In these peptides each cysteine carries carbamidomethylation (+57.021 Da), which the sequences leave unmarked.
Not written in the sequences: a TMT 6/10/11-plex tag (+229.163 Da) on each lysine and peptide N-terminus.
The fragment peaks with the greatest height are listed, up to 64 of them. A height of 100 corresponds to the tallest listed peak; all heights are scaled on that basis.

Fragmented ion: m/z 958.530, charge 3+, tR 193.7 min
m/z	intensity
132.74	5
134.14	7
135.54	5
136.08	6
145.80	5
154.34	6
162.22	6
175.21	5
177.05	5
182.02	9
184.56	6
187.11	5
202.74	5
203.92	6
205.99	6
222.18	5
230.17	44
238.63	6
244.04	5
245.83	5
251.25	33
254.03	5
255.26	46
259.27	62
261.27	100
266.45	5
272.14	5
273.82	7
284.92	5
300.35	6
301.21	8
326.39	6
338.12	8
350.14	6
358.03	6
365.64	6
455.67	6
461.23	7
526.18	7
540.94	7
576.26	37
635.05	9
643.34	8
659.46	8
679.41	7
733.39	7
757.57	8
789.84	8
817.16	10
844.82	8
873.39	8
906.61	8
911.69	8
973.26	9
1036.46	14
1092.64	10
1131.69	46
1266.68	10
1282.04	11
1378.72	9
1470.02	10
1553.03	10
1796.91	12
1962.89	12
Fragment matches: imm Y at 136.08, intact tag at 230.17, b1 at 301.21, b2 at 461.23, b3 at 576.26, y4 at 659.46, b6 at 873.39, b7 at 1036.46, y8 at 1131.69
Matches:
- ACDPEAYTTFKPLFDAVIK | moderate, 80%

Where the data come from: Species: Mytilus galloprovincialis. Mediterranean mussels were exposed for 7 and 28 days to seawater (control), an acetone solvent control, or 10 µg/L of the flame retardant TDCPP, and their gill proteomes were compared. Gill protein pools from the six treatments were labelled with TMT 6-plex, with one pool per treatment in each of three multiplexed experiments. Each experiment was split into eight high-pH reversed-phase fractions. The sample: run type: fraction series; material: gills; mixed conditions: control, solvent control (acetone) and TDCPP 10 µg/L at 7 and 28 days; extract: high pH reversed-phase peptide fraction; fraction: fraction 6. Digested with trypsin. Data were collected on LTQ Orbitrap Elite.